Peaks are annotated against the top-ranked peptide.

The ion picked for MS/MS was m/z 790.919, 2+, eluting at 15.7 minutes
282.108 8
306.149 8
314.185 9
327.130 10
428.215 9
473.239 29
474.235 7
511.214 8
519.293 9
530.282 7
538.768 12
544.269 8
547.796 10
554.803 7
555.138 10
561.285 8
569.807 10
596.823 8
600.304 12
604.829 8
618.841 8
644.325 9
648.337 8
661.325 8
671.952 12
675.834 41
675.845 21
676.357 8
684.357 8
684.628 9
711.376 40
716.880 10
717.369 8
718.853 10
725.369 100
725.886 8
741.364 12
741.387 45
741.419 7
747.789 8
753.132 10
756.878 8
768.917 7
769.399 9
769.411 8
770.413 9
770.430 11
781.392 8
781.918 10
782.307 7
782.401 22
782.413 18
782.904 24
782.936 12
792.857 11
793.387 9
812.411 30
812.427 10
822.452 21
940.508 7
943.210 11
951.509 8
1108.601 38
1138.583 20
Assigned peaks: y5 = 530.28, y6 = 644.33, y7 = 741.39, y8 = 812.41, y9 = 940.51, y11 = 1108.60, y11²⁺ = 554.80, b4 = 473.24, b7 = 769.41, b11 = 1138.58, b13²⁺ = 675.83, b14²⁺ = 725.37, b8-H2O = 822.45, b11-NH3²⁺ = 561.29, precursor-H2O²⁺ = 781.92, precursor-NH3²⁺ = 782.40, PNSPD internal = 511.21, precursor-H2O²⁺ 13C = 782.41, precursor-NH3²⁺ 13C = 782.90
Top candidate: KTQDPAKAPNSPDVL
Confidence: 0.99
Formula: C68H113N19O24; Theoretical neutral mass: 1579.8206 Da; Matched intensity: 50%; Cleavages seen: 9 of 14; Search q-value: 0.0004; From protein: Argininosuccinate synthase (Ass1, P16460); Protein positions: 209-223; Organism: Mus musculus; Neutral mass: 1579.823 Da; Residues whose order the peaks leave open: K1-D4, P5-A6, P12-D13

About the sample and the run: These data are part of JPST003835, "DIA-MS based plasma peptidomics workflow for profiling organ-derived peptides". Species: Mus musculus. Conditions of this sample: material: liver; extract: endogenous peptide extract. Enzyme: none (no digestion step). The instrument was timsTOF HT.